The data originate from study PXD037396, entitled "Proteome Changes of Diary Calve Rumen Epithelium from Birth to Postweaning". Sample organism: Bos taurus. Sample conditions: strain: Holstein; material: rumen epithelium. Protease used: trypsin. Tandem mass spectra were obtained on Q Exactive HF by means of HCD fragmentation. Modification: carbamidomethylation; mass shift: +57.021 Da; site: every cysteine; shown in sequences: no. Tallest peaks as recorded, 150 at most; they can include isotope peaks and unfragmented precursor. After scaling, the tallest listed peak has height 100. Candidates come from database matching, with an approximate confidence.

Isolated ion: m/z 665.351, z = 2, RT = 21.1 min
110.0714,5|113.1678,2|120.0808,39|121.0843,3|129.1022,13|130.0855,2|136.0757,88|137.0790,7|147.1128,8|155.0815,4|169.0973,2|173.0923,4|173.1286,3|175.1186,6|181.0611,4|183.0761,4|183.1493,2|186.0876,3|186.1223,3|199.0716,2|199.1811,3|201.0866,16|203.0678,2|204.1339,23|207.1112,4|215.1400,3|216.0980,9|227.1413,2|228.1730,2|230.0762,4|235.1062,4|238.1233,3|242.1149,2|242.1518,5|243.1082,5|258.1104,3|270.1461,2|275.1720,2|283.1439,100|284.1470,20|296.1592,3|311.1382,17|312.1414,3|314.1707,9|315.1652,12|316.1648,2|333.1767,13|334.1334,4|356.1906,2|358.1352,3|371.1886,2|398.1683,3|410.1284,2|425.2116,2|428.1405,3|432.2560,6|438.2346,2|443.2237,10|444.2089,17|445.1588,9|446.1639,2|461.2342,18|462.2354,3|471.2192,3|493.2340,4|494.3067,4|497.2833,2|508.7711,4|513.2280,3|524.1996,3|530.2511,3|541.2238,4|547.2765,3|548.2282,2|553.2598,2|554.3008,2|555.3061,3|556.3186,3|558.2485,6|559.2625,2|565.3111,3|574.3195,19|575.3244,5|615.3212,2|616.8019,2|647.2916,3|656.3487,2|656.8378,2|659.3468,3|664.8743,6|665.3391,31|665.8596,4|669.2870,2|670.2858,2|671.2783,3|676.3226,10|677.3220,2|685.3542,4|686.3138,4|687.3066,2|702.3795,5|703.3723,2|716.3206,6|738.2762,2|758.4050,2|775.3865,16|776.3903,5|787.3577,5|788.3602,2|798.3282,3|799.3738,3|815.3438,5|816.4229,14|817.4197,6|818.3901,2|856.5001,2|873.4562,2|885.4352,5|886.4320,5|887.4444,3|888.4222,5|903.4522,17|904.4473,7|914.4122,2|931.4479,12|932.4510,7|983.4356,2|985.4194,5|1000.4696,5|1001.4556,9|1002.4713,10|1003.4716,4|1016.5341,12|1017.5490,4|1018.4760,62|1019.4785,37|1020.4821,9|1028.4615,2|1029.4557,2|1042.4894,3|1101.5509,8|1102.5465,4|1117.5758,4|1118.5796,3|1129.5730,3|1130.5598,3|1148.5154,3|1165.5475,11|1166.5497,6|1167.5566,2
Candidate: EALLQVEDERK [99%]
Mods: none
Matched intensity: 15%
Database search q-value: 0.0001
Organism: Bos taurus
Measured neutral mass: 1328.687 Da
Residues the ladder does not order: E1-A2, E9-R10
Annotated peaks:
903.4522 y7
201.0866 b2
775.3865 y6
129.1022 y1-H2O
1016.5341 y8
676.3226 y5
443.2237 y7-H2O++
314.1707 b3
147.1128 y1
432.2560 y3
776.3903 y6 isotope
885.4352 y7-H2O
886.4320 y7-H2O isotope
173.0923 a2
508.7711 y8++
183.0761 b2-H2O
530.2511 y4-NH3
296.1592 b3-H2O
547.2765 y4
555.3061 b5
565.3111 y9++
130.0855 y1-NH3
656.8378 precursor-NH3++
677.3220 y5 isotope
656.3487 precursor-H2O++
Probable second peptide in the scan: YFSDNQLQEGK/2 at m/z 664.81, with y2 204.1339, b2 311.1382, y3 333.1767, b3 398.1683, y4 461.2342, y5 574.3195, y6 702.3795, y7 816.4229, y8 931.4479, y9 1018.4760, y10 1165.5475